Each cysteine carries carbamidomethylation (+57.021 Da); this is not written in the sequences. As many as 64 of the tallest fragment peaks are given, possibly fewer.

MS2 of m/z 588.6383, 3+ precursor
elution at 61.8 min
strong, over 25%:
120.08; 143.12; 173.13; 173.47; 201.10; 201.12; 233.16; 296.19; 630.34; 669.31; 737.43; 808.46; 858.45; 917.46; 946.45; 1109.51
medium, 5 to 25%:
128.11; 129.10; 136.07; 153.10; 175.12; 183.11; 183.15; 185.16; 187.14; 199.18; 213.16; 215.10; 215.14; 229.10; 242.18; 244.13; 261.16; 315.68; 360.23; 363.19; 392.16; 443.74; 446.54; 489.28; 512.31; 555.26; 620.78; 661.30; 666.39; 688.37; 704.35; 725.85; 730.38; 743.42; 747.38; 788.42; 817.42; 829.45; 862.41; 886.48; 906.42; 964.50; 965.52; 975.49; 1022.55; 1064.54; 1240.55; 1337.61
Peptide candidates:
1) VTLLPMYENDVEGKR (99%)
Monoisotopic mass: 1762.8924 Da
Intensity explained: 39%
Backbone bonds with an ion: 10 of 14
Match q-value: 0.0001
Precursor neutral mass: 1762.893 Da
Order not shown by the fragments: V1-T2, N9-V11, G13-K14
Interpreted peaks: y11²⁺ 669.31, a2 173.13, b3-H2O 296.19, y9 1109.51, b2 201.12, y8 946.45, y7 817.42, b2-H2O 183.11, y1 175.12, imm Y 136.07, y11 1337.61, y10 1240.55, y12²⁺ 725.85, y3 360.23, y9²⁺ 555.26, y10²⁺ 620.78, y4 489.28
Likely interfering peptide: KGVNLPGAAVDLPAVSEK (3+), giving y3 363.19, b5 512.31, y6 630.34, b7 666.39, b8 737.43, y7 743.42, b9 808.46, y8 858.45, b11 1022.55

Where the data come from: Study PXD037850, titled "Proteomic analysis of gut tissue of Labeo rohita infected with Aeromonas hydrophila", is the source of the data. Sample from Labeo rohita. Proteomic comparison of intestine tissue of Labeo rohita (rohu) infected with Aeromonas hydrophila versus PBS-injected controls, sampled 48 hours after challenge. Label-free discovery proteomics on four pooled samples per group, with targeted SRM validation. Recorded for this sample: material: intestine tissue; treatment: vehicle (PBS injection); time: 48 hours post infection. Digestion enzyme: trypsin. Mass spectrometer: Orbitrap Fusion. Fragmentation method: HCD.